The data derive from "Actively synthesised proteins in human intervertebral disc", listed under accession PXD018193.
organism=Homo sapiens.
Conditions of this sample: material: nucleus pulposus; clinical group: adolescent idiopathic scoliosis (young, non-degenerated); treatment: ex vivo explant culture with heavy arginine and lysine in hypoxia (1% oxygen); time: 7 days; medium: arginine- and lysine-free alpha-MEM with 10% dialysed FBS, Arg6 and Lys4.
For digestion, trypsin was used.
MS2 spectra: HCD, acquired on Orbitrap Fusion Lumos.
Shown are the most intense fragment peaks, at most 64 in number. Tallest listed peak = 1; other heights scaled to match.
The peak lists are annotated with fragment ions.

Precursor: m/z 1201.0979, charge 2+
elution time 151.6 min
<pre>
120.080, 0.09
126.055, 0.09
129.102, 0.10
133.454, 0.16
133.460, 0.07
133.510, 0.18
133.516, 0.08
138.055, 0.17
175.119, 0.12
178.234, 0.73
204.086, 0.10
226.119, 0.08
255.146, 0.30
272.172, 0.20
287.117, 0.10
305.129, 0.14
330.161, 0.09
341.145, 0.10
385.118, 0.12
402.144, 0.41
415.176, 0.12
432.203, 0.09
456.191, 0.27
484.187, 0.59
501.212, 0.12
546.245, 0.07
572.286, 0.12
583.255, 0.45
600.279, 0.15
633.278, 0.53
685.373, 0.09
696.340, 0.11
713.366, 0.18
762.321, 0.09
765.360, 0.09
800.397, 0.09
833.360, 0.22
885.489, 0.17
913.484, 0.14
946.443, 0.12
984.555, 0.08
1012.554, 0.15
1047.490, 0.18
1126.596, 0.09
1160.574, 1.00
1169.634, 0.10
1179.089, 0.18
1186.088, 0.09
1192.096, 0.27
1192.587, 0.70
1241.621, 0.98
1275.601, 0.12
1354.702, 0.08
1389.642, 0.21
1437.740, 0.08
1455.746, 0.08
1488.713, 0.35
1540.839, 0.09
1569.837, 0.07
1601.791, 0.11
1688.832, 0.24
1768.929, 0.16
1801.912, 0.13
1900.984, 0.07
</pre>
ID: unassigned